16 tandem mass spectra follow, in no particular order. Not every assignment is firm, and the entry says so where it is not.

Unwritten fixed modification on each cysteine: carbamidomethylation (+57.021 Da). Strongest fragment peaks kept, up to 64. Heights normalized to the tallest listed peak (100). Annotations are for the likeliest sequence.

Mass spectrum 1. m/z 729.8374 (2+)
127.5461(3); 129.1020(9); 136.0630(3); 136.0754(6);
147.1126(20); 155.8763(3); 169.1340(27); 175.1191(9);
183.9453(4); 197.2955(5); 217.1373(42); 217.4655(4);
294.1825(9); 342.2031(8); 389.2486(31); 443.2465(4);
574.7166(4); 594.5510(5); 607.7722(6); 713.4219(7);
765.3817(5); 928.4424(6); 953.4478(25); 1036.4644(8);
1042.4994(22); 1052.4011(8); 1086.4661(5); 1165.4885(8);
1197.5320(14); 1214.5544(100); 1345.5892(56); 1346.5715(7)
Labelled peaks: 1214.5544: y10 | 1345.5892: y11 | 217.1373: a2 | 1042.4994: y8 | 147.1126: y1 | 1197.5320: y10-NH3 | 294.1825: y2 | 129.1020: y1-H2O | 1165.4885: b10 | 1036.4644: b9 | 607.7722: y10++ | 136.0754: imm. Y | 928.4424: y7 | 765.3817: y6
Suggested sequence: IMGDNYARDEFK (confidence 0.99)

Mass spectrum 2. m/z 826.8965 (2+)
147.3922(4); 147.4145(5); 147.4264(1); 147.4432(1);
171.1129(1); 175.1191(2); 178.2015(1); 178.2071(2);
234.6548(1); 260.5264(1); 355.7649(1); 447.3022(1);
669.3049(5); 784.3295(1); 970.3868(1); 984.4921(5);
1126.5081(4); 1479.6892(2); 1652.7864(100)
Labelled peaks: 1652.7864: parent | 669.3049: y5 | 984.4921: b9 | 1126.5081: y8 | 175.1191: y1 | 784.3295: y6 | 171.1129: b2
Suggested sequence: VAAAVDRWDMYAER (confidence 0.90)

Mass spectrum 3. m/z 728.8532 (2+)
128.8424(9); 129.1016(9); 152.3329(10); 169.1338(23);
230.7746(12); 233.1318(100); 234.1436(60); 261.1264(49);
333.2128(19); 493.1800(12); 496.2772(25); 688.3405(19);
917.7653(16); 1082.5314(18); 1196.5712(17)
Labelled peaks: 233.1318: a2 | 234.1436: y2 | 261.1264: b2 | 496.2772: y4 | 333.2128: y3 | 1082.5314: y9 | 1196.5712: y10 | 129.1016: y1-H2O
Suggested sequence: M[Oxidation]LNTNEELYVSK (confidence 0.90)

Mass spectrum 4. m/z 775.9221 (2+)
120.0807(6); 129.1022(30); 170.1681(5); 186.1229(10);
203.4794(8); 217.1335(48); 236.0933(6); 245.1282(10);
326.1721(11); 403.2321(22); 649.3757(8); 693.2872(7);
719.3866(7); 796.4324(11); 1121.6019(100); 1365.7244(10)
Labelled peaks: 1121.6019: y10 | 217.1335: int(PF-CO) | 129.1022: y1-H2O | 403.2321: y4 | 796.4324: y7 | 326.1721: int(PDI) | 1365.7244: y12 | 245.1282: int(PF) | 186.1229: b2 | 649.3757: y6 | 120.0807: imm. F
Suggested sequence: GKPFPDIFFVAANK (confidence 0.90)

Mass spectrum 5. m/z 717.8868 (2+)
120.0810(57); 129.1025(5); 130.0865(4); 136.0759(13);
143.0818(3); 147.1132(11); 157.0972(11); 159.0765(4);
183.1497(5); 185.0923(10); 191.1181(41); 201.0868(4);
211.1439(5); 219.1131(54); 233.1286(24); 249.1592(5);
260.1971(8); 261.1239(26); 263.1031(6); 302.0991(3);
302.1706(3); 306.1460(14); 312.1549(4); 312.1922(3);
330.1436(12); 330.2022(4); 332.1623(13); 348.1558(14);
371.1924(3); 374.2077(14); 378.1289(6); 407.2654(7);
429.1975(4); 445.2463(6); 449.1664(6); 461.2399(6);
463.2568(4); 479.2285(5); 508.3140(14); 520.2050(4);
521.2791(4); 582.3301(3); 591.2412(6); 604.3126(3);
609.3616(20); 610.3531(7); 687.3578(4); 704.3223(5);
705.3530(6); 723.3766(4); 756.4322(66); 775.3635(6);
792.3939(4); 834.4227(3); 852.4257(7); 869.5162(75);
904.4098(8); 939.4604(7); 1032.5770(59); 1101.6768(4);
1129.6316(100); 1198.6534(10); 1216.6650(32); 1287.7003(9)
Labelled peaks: 1129.6316: y9 | 869.5162: y7 | 756.4322: y6 | 1032.5770: y8 | 120.0810: imm. F | 219.1131: b2 | 191.1181: a2 | 1216.6650: y10 | 261.1239: int(PY) | 233.1286: int(PY-CO) | 609.3616: y5 | 306.1460: b3 | 508.3140: y4 | 374.2077: int(PYL) | 348.1558: int(SPY) | 136.0759: imm. Y | 330.1436: int(SPY-H2O) | 147.1132: y1 | 157.0972: int(SP-CO) | 1198.6534: y10-H2O | 185.0923: int(SP) | 1287.7003: y11 | 260.1971: y2 | 407.2654: y3 | 461.2399: int(SPYL) | 129.1025: y1-H2O | 521.2791: int(PYLF) | 130.0865: y1-NH3 | 463.2568: int(LFTT) | 159.0765: int(AS) | 723.3766: int(PYLFTT)
Suggested sequence: FASPYLFTTFIK (confidence 0.99)

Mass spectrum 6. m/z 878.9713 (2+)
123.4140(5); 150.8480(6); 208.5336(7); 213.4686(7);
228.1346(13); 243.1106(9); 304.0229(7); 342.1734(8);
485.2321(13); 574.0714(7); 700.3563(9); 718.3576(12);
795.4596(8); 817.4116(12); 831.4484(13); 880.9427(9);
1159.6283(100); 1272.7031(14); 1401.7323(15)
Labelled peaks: 1159.6283: y10 | 1401.7323: y12 | 1272.7031: y11 | 485.2321: b4 | 228.1346: b2 | 831.4484: y7 | 718.3576: y6 | 700.3563: y6-H2O | 243.1106: int(NQ)
Suggested sequence: INQEISQIIEEAIEK (confidence 0.90)

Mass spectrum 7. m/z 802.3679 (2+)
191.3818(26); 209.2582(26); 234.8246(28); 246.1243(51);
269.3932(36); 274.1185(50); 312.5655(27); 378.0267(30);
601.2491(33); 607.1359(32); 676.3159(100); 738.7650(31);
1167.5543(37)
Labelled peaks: 676.3159: y6 | 246.1243: a2 | 274.1185: b2 | 1167.5543: y11
Suggested sequence: SWYGYGTLPTDSEK (confidence 0.60) / something unlisted (confidence 0.40)

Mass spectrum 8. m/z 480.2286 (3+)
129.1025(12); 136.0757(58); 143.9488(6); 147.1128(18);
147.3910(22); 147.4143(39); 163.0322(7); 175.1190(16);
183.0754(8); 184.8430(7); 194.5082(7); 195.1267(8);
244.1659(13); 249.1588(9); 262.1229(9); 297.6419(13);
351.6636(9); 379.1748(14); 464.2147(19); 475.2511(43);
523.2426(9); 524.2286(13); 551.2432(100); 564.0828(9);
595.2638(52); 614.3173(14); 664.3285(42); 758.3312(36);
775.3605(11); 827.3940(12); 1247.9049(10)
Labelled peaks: 551.2432: y5 | 136.0757: imm. Y | 595.2638: b5-NH3 | 664.3285: y6 | 758.3312: b6-NH3 | 464.2147: y4 | 175.1190: y1 | 379.1748: b6-H2O++ | 524.2286: b4-NH3 | 297.6419: b5-H2O++ | 827.3940: y7 | 775.3605: b6 | 523.2426: b4-H2O | 262.1229: b4-H2O++
Suggested sequence: QFQHAYISSSDR (confidence 0.90)

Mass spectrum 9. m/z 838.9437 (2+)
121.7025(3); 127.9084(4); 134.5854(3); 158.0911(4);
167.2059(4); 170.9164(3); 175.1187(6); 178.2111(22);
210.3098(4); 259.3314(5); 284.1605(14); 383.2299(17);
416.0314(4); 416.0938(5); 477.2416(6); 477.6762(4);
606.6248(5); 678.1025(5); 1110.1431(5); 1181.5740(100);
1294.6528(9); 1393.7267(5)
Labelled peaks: 1181.5740: y10 | 383.2299: b4 | 284.1605: b3 | 1294.6528: y11 | 477.2416: y8++ | 175.1187: y1 | 1393.7267: y12 | 158.0911: y1-NH3
Suggested sequence: SPVVLPMPQEPAQQR (confidence 0.90)

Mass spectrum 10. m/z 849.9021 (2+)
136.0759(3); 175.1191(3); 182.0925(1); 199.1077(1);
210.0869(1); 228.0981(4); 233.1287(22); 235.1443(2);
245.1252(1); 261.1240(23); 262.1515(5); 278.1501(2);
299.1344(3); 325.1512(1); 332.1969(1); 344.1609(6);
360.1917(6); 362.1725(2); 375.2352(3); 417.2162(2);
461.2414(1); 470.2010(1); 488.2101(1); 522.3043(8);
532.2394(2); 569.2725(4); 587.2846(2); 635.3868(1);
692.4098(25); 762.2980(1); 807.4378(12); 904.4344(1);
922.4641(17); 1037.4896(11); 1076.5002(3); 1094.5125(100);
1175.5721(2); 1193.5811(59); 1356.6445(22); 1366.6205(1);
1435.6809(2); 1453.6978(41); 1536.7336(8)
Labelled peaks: 1094.5125: y10 | 1193.5811: y11 | 1453.6978: y13 | 692.4098: y6 | 261.1240: int(PY) | 233.1287: int(PY-CO) | 1356.6445: y12 | 922.4641: y8 | 807.4378: y7 | 1037.4896: y9 | 1536.7336: y14-H2O | 522.3043: y4 | 360.1917: int(PYV) | 344.1609: int(TPY-H2O) | 262.1515: y2 | 228.0981: b3-H2O | 1076.5002: y10-H2O | 136.0759: imm. Y | 375.2352: y3 | 175.1191: y1 | 1175.5721: y11-H2O | 362.1725: int(TPY) | 587.2846: b6-H2O | 417.2162: int(PYVG) | 532.2394: int(PYVGD) | 1435.6809: y13-H2O | 488.2101: b5-H2O | 325.1512: b4-H2O | 245.1252: y2-NH3 | 635.3868: y5 | 461.2414: int(TPYV) | 199.1077: int(TP)
Suggested sequence: GSTPYVGDDDGIFISR (confidence 0.99)

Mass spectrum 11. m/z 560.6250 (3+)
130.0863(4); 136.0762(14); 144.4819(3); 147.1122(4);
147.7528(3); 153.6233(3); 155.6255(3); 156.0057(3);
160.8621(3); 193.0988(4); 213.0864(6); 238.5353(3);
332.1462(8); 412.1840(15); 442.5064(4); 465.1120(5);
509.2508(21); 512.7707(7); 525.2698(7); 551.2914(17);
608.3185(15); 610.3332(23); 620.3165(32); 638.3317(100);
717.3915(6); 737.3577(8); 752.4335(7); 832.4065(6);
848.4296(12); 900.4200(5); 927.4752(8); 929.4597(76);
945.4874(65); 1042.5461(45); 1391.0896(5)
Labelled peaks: 638.3317: b6 | 945.4874: y9 | 1042.5461: y10 | 620.3165: b6-H2O | 610.3332: a6 | 551.2914: b5 | 848.4296: y8 | 927.4752: y9-H2O | 512.7707: y10-H2O++ | 147.1122: y1 | 130.0863: y1-NH3
Suggested sequence: ERPPASPPTGEDLSVK (confidence 0.90)

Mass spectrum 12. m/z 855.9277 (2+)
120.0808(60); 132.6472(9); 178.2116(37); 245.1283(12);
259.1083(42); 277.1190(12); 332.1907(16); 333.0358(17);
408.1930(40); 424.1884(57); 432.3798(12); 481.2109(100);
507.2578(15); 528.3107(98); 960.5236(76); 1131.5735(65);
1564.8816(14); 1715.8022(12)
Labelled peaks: 481.2109: b4 | 528.3107: y5 | 960.5236: y9 | 1131.5735: y11 | 120.0808: imm. F | 424.1884: b3 | 259.1083: b2-H2O | 332.1907: y3 | 277.1190: b2 | 245.1283: int(PF)
Suggested sequence: [Acetyl]-SFFGVGNPFSTPVGQK (confidence 0.90)

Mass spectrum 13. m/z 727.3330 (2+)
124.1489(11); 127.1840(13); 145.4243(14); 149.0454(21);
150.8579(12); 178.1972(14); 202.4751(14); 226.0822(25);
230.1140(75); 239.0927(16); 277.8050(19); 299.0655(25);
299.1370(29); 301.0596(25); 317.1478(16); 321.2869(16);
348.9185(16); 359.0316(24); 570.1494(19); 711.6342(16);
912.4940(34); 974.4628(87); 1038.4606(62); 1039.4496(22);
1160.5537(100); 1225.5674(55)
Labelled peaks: 1160.5537: y12-CH4SO | 230.1140: b2 | 1038.4606: y10 | 299.1370: b3-H2O | 317.1478: b3
Suggested sequence: TQSVSAETM[Oxidation]AGEAR (confidence 0.60) / something unlisted (confidence 0.40)

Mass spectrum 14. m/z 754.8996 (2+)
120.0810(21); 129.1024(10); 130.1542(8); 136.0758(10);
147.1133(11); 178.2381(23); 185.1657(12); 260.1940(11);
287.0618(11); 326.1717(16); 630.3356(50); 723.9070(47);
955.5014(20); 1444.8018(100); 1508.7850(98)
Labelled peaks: 1508.7850: parent | 630.3356: b5 | 120.0810: imm. F | 955.5014: b8 | 326.1717: int(PLD) | 147.1133: y1 | 260.1940: y2 | 129.1024: y1-H2O | 136.0758: imm. Y
Suggested sequence: RNPYVPLDM[Oxidation]FLK (confidence 0.90)

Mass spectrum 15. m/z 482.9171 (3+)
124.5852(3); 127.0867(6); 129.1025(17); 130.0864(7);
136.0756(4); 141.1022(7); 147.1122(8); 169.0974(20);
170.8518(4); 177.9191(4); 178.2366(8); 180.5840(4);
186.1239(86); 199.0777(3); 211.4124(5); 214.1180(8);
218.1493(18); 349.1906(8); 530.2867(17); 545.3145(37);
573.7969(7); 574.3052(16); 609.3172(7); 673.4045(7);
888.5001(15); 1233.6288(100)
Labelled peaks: 1233.6288: y12 | 186.1239: a2 | 545.3145: y5 | 218.1493: y2 | 129.1025: y1-H2O | 530.2867: y10++ | 888.5001: y8 | 214.1180: b2 | 147.1122: y1 | 349.1906: y3 | 130.0864: y1-NH3 | 673.4045: y6 | 573.7969: y11++
Suggested sequence: NVSSGNSQKPVMAK (confidence 0.99)

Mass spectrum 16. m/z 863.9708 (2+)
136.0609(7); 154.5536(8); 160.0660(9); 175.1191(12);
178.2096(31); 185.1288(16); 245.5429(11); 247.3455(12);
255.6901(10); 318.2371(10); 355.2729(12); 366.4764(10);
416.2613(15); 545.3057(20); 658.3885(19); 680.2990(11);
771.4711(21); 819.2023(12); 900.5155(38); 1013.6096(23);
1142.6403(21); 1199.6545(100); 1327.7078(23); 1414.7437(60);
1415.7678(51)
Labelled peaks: 1199.6545: y11 | 1414.7437: y13 | 900.5155: y8 | 1013.6096: y9 | 1327.7078: y12 | 771.4711: y7 | 1142.6403: y10 | 545.3057: y5 | 658.3885: y6 | 185.1288: b2 | 416.2613: y4 | 175.1191: y1
Suggested sequence: LAQSQGEIEIIEGALR (confidence 0.99)

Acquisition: Organisms in this study: Spodoptera frugiperda and Trichoplusia ni. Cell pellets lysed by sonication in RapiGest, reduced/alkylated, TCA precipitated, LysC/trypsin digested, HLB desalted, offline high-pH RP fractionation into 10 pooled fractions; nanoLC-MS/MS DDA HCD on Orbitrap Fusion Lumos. The proteins underwent trypsin digestion. The peak lists were processed by MaxQuant, which moves fragments of known charge to their 1+ m/z.